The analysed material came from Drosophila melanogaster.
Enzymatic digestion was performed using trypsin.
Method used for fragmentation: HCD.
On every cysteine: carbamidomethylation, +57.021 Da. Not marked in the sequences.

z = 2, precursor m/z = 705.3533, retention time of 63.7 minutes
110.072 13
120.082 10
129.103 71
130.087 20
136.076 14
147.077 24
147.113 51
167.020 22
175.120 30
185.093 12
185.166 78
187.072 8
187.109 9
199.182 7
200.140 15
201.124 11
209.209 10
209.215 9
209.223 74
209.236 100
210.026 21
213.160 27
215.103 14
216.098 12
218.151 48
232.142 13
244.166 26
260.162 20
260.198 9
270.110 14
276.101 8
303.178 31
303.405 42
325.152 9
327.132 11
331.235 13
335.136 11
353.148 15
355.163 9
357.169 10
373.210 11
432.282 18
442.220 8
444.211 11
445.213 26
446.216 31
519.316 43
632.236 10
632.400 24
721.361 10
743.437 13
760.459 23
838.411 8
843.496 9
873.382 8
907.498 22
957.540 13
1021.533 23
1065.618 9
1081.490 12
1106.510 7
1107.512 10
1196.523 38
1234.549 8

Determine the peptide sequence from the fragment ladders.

Precursor record: m/z 705.3533 | charge 2+ | neutral mass 1408.692 Da.

y series, reading in from the C-terminus, initial value water plus a proton (19.018):
y1 147.113: +128.095 = K
y2 218.151: +71.038 = A
y3 331.235: +113.084 = L/I
y4 432.282: +101.047 = T
y5 519.316: +87.034 = S
y6 632.400: +113.084 = L/I
y7 760.459: +128.059 = Q
y8 907.498: +147.039 = M(+15.99)
y9 1021.533: +114.035 = N
What remains between the final y ion and the whole peptide (MH+)? 388.17 = an unresolved gap

Sequence with mass gaps: [388.17]NM(ox)QLSTLAK. Any L could be I.

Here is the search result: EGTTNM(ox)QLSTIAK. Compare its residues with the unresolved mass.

388.17 = EGTT (calculated 388.159)
Whole peptide: calculated 1408.687 Da, measured 1408.692.

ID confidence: high
Annotated peaks:
y1 147.113
y2 218.151
y3 331.235
y4 432.282
y5 519.316
y6 632.400
y7 760.459
y8 907.498
y9 1021.533
b2 187.072
y1-H2O 129.103
y1-NH3 130.087
y2-H2O 200.140
y2-NH3 201.124
y7-NH3 743.437
y8-CH4SO 843.496
y9-CH4SO 957.540
b3-H2O 270.110
b6-H2O 632.236
b8-H2O 873.382
internal STIA 373.210